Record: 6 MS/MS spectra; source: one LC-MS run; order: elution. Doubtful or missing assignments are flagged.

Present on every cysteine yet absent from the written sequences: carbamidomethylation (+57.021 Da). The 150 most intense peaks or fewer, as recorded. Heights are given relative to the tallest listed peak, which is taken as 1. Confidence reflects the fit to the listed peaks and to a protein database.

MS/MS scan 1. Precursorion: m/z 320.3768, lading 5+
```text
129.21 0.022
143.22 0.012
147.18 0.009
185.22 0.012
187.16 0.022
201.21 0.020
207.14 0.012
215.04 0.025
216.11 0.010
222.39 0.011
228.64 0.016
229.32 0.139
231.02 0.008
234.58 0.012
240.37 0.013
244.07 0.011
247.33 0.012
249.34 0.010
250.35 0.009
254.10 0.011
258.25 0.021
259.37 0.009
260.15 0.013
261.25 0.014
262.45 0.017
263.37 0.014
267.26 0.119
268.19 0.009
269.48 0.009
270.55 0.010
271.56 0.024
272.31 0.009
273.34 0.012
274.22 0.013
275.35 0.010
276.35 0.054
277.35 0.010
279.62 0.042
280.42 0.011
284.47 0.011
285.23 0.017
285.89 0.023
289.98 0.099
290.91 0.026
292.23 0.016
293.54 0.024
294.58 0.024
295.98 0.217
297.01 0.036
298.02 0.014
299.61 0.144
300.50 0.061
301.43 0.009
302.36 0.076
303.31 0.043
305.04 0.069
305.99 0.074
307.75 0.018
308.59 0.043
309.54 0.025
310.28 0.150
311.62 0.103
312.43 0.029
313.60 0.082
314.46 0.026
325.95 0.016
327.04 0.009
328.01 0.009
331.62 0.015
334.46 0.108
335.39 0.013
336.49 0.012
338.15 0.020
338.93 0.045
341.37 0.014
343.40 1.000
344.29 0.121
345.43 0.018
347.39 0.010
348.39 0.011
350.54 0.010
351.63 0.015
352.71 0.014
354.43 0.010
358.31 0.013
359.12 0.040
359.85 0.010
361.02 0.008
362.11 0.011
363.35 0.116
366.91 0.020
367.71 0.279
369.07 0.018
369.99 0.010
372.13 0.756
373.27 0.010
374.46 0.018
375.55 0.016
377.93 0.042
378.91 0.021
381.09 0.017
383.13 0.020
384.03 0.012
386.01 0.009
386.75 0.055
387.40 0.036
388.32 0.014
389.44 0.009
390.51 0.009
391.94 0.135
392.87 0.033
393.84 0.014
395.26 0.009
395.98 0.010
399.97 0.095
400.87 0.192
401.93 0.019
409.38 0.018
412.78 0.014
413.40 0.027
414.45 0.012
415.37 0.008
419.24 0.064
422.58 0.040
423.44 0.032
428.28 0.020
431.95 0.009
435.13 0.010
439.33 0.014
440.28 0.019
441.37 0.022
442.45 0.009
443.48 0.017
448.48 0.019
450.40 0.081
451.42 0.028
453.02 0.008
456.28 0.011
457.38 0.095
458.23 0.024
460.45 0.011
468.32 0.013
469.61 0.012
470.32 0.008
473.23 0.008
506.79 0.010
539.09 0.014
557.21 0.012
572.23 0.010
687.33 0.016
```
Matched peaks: 299.61 -> y5(2+), 343.40 -> y6(2+), 399.97 -> y7(2+), 450.40 -> y8(2+), 400.87 -> b7(2+), 391.94 -> b7-H2O(2+), 201.21 -> a2, 457.38 -> b8(2+) or y12(3+)
Assignment: IDN[Deamidated]NKLTISGKHEK (95%)
Calculated monoisotopic mass: 1596.8471 Da

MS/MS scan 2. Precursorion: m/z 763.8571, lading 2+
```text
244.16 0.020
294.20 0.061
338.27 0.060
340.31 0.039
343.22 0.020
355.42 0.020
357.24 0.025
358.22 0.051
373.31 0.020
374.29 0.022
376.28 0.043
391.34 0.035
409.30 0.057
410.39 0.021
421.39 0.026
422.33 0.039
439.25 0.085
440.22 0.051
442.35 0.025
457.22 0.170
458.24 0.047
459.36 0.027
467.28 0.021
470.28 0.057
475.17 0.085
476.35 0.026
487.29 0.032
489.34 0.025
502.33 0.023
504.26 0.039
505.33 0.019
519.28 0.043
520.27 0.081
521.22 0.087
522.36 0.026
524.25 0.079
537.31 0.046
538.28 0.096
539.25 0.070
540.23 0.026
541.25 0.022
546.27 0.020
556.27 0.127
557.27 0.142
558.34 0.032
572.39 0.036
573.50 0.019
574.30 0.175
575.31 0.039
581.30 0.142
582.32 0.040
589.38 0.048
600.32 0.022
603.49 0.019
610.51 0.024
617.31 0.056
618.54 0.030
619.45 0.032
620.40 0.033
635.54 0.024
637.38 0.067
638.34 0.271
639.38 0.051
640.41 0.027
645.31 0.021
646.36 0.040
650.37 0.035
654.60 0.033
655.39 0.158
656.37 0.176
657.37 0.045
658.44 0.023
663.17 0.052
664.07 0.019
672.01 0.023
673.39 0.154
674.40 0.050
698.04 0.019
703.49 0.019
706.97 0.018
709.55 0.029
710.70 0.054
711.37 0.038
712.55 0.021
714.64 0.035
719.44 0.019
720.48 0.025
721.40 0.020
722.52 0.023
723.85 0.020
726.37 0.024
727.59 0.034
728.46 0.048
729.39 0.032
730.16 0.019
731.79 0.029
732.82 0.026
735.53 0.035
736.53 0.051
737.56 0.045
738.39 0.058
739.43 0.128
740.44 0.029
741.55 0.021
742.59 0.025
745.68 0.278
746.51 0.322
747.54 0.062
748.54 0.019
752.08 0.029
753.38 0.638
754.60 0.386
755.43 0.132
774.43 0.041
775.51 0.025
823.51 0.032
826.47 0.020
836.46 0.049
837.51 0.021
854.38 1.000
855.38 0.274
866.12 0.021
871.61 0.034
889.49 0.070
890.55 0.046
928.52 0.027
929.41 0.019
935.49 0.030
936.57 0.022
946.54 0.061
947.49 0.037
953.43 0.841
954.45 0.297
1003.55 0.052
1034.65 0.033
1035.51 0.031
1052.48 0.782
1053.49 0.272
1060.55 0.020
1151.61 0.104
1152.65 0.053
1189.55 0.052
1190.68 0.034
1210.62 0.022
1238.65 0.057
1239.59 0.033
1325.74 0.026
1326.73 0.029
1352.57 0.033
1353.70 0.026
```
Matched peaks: 338.27 -> y2, 467.28 -> y3, 524.25 -> y4, 581.30 -> y5, 638.34 -> y6, 753.38 -> y7, 854.38 -> y8, 953.43 -> y9, 1052.48 -> y10, 1151.61 -> y11, 1238.65 -> y12, 1325.74 -> y13, 475.17 -> b5, 574.30 -> b6, 673.39 -> b7, 774.43 -> b8, 889.49 -> b9, 946.54 -> b10, 1003.55 -> b11, 1060.55 -> b12, 1189.55 -> b13, 1352.57 -> b14, 935.49 -> y9-H2O, 358.22 -> b4-H2O, 457.22 -> b5-H2O, 556.27 -> b6-H2O, 557.27 -> b6-NH3, 655.39 -> b7-H2O, 656.37 -> b7-NH3, 928.52 -> b10-H2O, 476.35 -> b5+i, 558.34 -> b6-NH3+i, 575.31 -> b6+i, 582.32 -> y5+i, 639.38 -> y6+i, 657.37 -> b7-NH3+i, 674.40 -> b7+i, 775.51 -> b8+i, 855.38 -> y8+i, 890.55 -> b9+i, 936.57 -> y9-H2O+i, 947.49 -> b10+i, 954.45 -> y9+i, 1053.49 -> y10+i, 1152.65 -> y11+i, 1190.68 -> b13+i, 1239.59 -> y12+i, 1353.70 -> b14+i
Assignment: NSSSVVVTN[Deamidated]GGGEYR (99%)
Calculated monoisotopic mass: 1525.7009 Da

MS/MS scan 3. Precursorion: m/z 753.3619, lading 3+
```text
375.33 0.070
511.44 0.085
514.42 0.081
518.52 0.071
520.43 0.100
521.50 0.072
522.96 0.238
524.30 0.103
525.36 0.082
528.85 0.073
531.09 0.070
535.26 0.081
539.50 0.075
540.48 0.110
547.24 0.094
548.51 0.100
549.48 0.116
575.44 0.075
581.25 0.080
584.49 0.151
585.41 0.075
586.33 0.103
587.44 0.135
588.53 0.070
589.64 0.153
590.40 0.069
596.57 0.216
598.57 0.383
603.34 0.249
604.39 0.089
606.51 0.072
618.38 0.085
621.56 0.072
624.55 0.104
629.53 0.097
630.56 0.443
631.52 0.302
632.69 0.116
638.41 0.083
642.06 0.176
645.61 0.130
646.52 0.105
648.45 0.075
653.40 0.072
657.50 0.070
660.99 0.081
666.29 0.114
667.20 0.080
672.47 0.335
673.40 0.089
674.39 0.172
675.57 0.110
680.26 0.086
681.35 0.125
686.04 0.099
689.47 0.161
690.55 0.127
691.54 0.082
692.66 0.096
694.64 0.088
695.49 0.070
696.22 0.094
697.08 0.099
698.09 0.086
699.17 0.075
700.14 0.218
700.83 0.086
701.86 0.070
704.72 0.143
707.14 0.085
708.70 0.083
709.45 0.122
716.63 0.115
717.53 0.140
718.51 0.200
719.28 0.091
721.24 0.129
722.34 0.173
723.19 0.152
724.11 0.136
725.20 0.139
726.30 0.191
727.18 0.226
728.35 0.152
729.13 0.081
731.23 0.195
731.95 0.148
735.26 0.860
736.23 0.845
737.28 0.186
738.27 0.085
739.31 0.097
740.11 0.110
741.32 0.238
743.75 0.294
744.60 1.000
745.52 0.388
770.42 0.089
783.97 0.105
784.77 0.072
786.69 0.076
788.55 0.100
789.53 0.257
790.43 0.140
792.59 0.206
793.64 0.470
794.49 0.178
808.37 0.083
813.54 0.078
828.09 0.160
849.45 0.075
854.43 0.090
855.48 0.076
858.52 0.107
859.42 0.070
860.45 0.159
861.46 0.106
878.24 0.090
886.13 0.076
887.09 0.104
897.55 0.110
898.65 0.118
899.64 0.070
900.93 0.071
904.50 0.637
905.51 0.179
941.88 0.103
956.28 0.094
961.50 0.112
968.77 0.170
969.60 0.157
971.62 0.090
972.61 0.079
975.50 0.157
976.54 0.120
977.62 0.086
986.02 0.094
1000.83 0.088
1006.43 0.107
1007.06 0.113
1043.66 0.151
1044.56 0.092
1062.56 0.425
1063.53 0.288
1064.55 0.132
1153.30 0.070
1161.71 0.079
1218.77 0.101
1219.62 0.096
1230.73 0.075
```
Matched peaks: 375.33 -> y3, 603.34 -> y5, 674.39 -> y6, 789.53 -> y7, 860.45 -> y8, 975.50 -> y9, 1062.56 -> y10, 1161.71 -> y11, 1218.77 -> y12, 645.61 -> y13(2+), 744.60 -> y15(2+), 793.64 -> y16(2+), 672.47 -> b6, 897.55 -> b8, 598.57 -> b12(2+), 642.06 -> b13(2+), 735.26 -> b15(2+), 792.59 -> b16(2+), 828.09 -> b17(2+), 604.39 -> y5+i, 673.40 -> b6+i, 790.43 -> y7+i, 861.46 -> y8+i, 976.54 -> y9+i, 1063.53 -> y10+i, 1219.62 -> y12+i
Assignment: TADKQQPQAAGVSDADADLEAR via the M+1 peak (98%)
Calculated monoisotopic mass: 2256.0618 Da

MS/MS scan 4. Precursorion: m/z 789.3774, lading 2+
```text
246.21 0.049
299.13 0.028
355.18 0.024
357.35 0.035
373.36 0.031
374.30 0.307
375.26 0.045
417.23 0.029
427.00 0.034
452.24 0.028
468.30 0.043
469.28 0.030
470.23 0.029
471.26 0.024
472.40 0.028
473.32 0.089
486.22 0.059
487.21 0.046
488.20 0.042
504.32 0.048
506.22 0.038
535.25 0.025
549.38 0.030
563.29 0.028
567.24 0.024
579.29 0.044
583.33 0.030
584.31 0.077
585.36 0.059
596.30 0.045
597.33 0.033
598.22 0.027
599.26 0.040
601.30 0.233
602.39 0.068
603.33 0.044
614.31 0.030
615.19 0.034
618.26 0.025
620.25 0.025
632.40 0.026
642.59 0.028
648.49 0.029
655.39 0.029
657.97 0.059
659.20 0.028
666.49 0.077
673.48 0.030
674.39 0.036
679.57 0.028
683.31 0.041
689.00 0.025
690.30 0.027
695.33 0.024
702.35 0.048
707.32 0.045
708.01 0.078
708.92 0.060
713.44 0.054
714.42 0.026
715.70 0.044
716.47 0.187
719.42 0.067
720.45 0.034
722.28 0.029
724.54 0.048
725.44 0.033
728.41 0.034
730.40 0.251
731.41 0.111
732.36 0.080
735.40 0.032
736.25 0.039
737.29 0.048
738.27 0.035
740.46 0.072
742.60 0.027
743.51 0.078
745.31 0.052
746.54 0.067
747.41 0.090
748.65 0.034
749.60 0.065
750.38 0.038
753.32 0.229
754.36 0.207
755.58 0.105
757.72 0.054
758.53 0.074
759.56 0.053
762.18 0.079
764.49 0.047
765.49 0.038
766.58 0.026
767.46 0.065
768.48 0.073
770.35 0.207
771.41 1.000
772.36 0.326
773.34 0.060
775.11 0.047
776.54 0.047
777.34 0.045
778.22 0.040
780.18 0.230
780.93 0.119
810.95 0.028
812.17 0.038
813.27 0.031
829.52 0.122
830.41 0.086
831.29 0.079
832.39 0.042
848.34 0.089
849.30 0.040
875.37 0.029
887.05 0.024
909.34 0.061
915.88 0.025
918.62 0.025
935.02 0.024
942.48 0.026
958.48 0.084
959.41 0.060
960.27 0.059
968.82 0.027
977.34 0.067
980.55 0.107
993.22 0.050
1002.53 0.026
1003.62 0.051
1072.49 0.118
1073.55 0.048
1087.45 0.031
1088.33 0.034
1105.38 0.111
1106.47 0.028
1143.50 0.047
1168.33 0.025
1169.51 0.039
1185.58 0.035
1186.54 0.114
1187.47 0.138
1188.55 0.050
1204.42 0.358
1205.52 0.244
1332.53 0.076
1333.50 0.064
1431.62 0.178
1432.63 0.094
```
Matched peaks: 374.30 -> y3, 473.32 -> y4, 601.30 -> y5, 730.40 -> y6, 829.52 -> y7, 958.48 -> y8, 1072.49 -> y9, 1143.50 -> y10, 506.22 -> b5, 620.25 -> b6, 848.34 -> b8, 977.34 -> b9, 1105.38 -> b10, 1204.42 -> b11, 1332.53 -> b12, 1431.62 -> b13, 716.47 -> b13(2+), 583.33 -> y5-H2O, 584.31 -> y5-NH3, 1087.45 -> b10-H2O, 1088.33 -> b10-NH3, 1186.54 -> b11-H2O, 1187.47 -> b11-NH3, 780.18 -> parent-H2O(2+), 375.26 -> y3+i, 602.39 -> y5+i, 731.41 -> y6+i, 849.30 -> b8+i, 1073.55 -> y9+i, 1106.47 -> b10+i, 1188.55 -> b11-NH3+i, 1205.52 -> b11+i, 1333.50 -> b12+i, 1432.63 -> b13+i
Assignment: MDSTANEVEQVKVQ (99%)
Calculated monoisotopic mass: 1576.7403 Da
Cleavage: one end was not made by the enzyme

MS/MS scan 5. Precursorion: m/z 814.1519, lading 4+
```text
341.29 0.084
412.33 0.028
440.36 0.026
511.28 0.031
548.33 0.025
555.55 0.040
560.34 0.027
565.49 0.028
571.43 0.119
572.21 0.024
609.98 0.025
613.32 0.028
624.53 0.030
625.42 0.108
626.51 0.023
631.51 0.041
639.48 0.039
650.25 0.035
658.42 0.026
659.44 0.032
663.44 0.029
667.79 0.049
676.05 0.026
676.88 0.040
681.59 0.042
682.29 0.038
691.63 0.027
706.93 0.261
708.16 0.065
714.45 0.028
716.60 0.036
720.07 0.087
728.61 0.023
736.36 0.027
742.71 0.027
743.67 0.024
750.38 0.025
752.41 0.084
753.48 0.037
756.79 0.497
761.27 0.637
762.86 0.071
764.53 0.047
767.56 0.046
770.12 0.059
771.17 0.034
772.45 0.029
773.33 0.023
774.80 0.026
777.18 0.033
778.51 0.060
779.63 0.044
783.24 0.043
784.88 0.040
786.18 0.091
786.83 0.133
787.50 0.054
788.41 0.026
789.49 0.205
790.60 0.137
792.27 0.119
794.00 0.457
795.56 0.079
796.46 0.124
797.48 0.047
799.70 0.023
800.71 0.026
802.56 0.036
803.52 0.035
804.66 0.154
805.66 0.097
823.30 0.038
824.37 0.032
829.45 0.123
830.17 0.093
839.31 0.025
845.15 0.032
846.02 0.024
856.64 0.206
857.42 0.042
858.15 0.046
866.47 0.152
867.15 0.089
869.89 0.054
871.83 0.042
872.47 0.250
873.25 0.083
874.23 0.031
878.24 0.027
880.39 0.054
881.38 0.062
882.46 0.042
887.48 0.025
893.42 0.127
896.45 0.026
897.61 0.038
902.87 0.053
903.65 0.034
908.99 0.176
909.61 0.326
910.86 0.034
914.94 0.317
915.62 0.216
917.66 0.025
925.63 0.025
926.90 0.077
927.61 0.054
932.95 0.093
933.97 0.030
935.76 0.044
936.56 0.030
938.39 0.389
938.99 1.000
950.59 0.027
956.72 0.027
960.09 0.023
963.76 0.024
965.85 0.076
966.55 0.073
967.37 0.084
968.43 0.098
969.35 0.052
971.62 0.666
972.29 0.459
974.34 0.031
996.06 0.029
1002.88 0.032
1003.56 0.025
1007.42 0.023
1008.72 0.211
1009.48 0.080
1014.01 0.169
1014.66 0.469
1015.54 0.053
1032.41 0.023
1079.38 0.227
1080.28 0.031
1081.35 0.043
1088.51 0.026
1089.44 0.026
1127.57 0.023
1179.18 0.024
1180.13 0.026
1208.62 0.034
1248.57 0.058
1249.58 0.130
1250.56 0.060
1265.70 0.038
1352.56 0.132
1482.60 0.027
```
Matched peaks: 560.34 -> y5, 972.29 -> y9, 856.64 -> y15(2+), 571.43 -> y15(3+), 720.07 -> y19(3+), 829.45 -> y22(3+), 872.47 -> y23(3+), 914.94 -> y24(3+), 938.39 -> y25(3+), 971.62 -> y26(3+), 341.29 -> b3, 440.36 -> b4, 511.28 -> b5, 639.48 -> b6, 767.56 -> b7, 896.45 -> b8, 967.37 -> b9, 761.27 -> b20(3+), 794.00 -> b21(3+)
Assignment: VLQVAQQEAENSEDPKYVDHVNQAASNLR via the M+1 peak (35%); else VLQVAQQEAEN[Deamidated]SEDPKYVDHVNQAASNLR (20%); else VLQVAQQEAENSEDPKYVDHVN[Deamidated]QAASNLR (10%); else VLQVAQQ[Deamidated]EAENSEDPKYVDHVNQAASNLR (5%)

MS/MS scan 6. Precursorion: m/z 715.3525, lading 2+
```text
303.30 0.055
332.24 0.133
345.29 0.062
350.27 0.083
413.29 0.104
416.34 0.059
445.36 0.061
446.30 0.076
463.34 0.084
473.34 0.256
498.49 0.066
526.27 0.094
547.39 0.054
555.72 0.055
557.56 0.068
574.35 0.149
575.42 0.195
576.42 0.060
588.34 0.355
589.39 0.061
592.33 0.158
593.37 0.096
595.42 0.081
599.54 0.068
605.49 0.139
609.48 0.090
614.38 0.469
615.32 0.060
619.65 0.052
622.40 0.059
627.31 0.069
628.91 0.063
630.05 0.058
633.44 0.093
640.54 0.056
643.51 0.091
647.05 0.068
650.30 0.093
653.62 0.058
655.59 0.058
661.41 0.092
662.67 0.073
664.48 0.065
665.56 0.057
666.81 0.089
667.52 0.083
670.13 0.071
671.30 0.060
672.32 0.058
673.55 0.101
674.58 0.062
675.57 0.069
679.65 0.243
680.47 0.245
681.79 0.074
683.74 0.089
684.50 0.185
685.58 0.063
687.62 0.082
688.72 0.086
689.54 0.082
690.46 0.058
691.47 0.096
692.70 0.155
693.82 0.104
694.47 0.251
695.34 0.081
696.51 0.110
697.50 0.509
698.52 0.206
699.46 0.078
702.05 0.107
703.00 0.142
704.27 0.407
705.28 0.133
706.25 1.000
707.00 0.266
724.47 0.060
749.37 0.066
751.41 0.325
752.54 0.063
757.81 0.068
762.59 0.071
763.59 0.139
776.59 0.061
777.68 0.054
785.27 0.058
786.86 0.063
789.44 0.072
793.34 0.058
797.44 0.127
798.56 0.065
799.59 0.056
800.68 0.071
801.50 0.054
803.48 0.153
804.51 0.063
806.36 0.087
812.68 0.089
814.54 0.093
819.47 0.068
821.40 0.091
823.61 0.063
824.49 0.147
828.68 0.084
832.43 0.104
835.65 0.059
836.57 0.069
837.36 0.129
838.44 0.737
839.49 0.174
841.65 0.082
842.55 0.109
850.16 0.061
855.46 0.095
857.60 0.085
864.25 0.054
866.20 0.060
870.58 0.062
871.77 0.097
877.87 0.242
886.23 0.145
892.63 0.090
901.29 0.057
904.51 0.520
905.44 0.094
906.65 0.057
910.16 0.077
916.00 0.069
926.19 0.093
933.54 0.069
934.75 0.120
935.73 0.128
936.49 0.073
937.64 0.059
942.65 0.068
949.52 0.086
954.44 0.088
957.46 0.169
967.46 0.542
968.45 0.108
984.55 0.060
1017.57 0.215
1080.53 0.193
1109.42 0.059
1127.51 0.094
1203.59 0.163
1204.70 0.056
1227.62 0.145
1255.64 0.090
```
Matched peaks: 303.30 -> y2, 416.34 -> y3, 473.34 -> y4, 588.34 -> y5, 751.41 -> y6, 838.44 -> y7, 967.46 -> y8, 1080.53 -> y9, 1227.62 -> y10, 614.38 -> y10(2+), 350.27 -> b3, 463.34 -> b4, 592.33 -> b5, 957.46 -> b8, 1127.51 -> b10, 1255.64 -> b11, 821.40 -> y7-NH3, 949.52 -> y8-H2O, 332.24 -> b3-H2O, 445.36 -> b4-H2O, 574.35 -> b5-H2O, 661.41 -> b6-H2O, 824.49 -> b7-H2O, 706.25 -> parent-H2O(2+), 589.39 -> y5+i, 752.54 -> y6+i, 839.49 -> y7+i, 968.45 -> y8+i
Assignment: TTFLESYN[Deamidated]GLQR (99%)
Calculated monoisotopic mass: 1428.6885 Da

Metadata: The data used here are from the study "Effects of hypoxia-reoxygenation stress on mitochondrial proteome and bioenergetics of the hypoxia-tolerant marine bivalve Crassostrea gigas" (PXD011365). Sample from Magallana gigas. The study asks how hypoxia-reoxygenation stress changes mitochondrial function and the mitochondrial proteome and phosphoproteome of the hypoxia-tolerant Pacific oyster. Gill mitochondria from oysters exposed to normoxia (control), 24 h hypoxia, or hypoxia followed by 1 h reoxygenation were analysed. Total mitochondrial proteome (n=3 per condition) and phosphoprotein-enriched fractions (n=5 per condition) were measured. Experimental condition: material: gill mitochondria; extract: phosphoprotein-enriched mitochondrial proteins. The digest was prepared with trypsin. Precursor fragmentation: CID. Low-resolution MS/MS; allow 0.5 m/z on fragment masses.